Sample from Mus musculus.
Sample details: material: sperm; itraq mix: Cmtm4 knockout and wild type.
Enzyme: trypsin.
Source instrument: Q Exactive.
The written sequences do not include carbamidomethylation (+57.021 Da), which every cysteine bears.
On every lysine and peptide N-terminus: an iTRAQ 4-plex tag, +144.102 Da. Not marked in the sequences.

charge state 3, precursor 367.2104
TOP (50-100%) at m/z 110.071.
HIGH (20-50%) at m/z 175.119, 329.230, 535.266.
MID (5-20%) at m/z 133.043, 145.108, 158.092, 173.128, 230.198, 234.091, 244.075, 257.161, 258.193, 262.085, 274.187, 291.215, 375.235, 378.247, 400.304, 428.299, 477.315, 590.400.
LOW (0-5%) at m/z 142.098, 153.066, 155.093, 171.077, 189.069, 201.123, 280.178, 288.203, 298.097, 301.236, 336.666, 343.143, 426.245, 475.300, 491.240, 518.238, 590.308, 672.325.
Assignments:
m/z 110.071: imm H
m/z 175.119: y1
m/z 329.230: b2
m/z 535.266: y4
m/z 428.299: b3
m/z 145.108: tag ion
m/z 258.193: b1
m/z 400.304: a3
m/z 375.235: y3
m/z 173.128: internal-TV-CO
m/z 158.092: y1-NH3
m/z 133.043: imm C(cam)
m/z 274.187: y2
m/z 262.085: internal-CT
m/z 257.161: y2-NH3
m/z 244.075: internal-CT-H2O
m/z 234.091: internal-CT-CO
m/z 230.198: a1
m/z 201.123: internal-TV
m/z 518.238: y4-NH3
m/z 336.666: y5++
m/z 672.325: y5
m/z 298.097: internal-HC
m/z 301.236: a2
Match: IAVHCTVR 99%
Mods: only the fixed ones
Monoisotopic mass: 1098.6090 Da
Share of listed intensity explained: 83%
Cleavages seen: 7 of 7
Protein's organism: Mus musculus
Measured neutral mass: 1098.609 Da